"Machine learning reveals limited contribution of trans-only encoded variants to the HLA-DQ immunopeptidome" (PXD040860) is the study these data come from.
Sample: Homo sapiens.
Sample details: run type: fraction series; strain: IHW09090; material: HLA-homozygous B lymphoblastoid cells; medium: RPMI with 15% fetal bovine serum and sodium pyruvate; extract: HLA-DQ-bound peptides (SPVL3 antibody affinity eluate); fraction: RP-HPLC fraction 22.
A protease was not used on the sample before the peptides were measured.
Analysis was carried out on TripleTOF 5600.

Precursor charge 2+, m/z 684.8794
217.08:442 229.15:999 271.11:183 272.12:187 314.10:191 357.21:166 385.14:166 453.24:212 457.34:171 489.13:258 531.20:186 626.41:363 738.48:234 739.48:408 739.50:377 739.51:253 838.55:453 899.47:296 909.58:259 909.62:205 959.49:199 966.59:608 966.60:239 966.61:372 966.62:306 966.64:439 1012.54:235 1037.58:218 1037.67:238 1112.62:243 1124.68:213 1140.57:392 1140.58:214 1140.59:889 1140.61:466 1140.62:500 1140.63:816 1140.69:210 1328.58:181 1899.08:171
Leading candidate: DESAGAVLRIQPL (0.99)
Elemental formula: C59H101N17O20
Share of listed intensity explained: 40%
Source protein: Receptor-type tyrosine-protein phosphatase S (PTPRS, Q13332)
Organism: Homo sapiens
Neutral mass: 1367.744 Da
Assigned peaks: a2 at 217.08, y2 at 229.15, b3-H2O at 314.10, y3 at 357.21, b4-H2O at 385.14, b6 at 531.20, y5 at 626.41, y6 at 739.48, y7 at 838.55, b9 at 899.47, y8 at 909.58, y9 at 966.61, b10 at 1012.54, y11 at 1124.68, b11 at 1140.61